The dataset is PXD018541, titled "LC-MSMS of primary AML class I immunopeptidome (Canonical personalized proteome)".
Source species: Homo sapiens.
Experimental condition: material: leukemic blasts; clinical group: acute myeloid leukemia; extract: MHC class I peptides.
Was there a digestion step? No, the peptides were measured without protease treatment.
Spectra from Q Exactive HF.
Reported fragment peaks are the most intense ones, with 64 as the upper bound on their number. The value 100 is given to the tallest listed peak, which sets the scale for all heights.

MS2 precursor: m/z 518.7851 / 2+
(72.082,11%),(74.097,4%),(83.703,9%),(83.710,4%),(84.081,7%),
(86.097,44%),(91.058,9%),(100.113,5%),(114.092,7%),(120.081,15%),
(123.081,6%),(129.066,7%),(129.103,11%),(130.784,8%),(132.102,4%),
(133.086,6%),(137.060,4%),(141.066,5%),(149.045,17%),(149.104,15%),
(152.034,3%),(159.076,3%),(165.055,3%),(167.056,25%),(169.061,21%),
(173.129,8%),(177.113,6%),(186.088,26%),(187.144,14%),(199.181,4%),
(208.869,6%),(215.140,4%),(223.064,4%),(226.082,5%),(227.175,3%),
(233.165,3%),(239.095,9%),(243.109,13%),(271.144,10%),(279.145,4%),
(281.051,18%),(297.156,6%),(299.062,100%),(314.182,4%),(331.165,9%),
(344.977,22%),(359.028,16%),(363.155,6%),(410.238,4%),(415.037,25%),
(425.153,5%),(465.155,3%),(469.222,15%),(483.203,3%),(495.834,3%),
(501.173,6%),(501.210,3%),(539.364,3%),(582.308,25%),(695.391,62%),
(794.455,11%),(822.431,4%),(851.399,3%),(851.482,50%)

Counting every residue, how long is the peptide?
9 residues.

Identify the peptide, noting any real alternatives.
GQGVLIRMY
Probability: 99%

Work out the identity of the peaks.
469.222 is y3; 582.308 is y4; 695.391 is y5; 794.455 is y6; 851.482 is y7; 186.088 is b2; 243.109 is b3; 169.061 is b2-NH3; 226.082 is b3-NH3; 72.082 is immonium V; 86.097 is immonium L/I

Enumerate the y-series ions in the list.
y3, y4, y5, y6 and y7.

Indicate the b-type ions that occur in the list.
b2 and b3.

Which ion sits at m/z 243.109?
Peak m/z 243.109 -> b3: the first 3 residues (GQG), charge 1+.

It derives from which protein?
Nck-associated protein 1-like (NCKAP1L, P55160), residues 22 to 30.